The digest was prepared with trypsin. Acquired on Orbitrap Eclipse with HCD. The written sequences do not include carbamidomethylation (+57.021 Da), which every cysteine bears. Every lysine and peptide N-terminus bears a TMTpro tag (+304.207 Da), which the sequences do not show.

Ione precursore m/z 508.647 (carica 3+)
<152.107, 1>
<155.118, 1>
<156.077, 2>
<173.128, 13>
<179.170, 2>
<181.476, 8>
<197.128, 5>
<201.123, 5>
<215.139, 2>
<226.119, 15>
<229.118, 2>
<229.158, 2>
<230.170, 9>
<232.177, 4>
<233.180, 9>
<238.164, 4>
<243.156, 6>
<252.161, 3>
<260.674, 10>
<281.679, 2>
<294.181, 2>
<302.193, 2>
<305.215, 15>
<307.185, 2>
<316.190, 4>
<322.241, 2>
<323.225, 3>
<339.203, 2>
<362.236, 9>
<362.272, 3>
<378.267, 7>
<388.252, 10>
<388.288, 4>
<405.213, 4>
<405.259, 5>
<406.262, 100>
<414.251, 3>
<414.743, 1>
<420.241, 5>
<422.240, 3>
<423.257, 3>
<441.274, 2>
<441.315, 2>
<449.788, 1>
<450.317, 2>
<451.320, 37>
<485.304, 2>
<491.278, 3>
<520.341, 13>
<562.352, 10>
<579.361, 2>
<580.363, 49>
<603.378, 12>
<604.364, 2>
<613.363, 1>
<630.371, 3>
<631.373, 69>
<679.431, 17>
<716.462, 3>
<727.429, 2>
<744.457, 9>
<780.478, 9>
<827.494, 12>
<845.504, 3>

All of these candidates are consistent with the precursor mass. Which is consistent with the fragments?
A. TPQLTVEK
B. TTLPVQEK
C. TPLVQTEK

Best fit: A

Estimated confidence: 0.99
Fragment assignments:
173.128,internal-TV-28
197.128,internal-LT-18
201.123,internal-TV
215.139,internal-LT
226.119,internal-PQ
229.118,internal-VE
281.679,y2-18^2+
305.215,whole tag
339.203,internal-PQL
378.267,a1
406.262,b1
451.320,y1
485.304,b2-18
562.352,y2-18
580.363,y2
603.378,a3
613.363,b3-18
631.373,b3
679.431,y3
716.462,a4
727.429,b4-17
744.457,b4
780.478,y4
827.494,b5-18
845.504,b5